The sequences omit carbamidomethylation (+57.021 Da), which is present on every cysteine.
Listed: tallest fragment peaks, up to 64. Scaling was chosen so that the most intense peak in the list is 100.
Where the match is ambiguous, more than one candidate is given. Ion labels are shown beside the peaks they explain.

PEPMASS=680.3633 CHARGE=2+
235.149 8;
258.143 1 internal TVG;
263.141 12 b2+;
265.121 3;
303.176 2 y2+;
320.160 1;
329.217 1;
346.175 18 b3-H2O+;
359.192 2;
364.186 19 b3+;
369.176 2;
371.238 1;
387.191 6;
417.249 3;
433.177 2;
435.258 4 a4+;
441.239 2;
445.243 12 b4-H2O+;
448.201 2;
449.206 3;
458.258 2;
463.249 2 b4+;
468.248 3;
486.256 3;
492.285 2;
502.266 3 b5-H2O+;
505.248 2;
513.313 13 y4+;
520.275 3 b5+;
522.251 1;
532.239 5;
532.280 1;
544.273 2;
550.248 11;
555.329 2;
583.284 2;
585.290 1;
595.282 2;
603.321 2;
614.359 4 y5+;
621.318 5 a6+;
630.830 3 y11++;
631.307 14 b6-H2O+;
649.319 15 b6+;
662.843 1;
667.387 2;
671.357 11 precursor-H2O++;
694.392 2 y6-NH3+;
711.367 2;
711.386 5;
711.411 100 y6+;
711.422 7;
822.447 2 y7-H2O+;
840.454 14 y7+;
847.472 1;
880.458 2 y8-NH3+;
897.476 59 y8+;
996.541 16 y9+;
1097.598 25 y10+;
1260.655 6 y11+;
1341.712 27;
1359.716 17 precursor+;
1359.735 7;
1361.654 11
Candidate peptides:
- VYTVGEPTPLQR - 0.99
PTMs: none | Share of listed intensity explained: 73% | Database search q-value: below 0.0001 | Protein match: threonine ammonia-lyase (Amuc_0585, B2UPE5) | Species: Akkermansia muciniphila | Precursor neutral mass: 1358.712 Da | Stretches of unproven order: P9-L10, Q11-R12

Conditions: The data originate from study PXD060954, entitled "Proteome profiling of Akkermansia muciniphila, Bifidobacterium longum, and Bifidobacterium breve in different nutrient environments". Species of origin: Akkermansia muciniphila ATCC BAA-835. Cell pellets lysed in 8 M urea, reduced, FASP alkylation and trypsin digestion, C18 ZipTip desalting; nanoElute C18 (25 cm Aurora) separation on a timsTOF Pro in positive DDA-PASEF mode; spectral counting (NSAF) quantification. Recorded for this sample: strain: ATCC BAA-835; treatment: monoculture; medium: BHI base medium; material: cell pellet; time: 24 h. Digested with trypsin. Recorded on timsTOF Pro.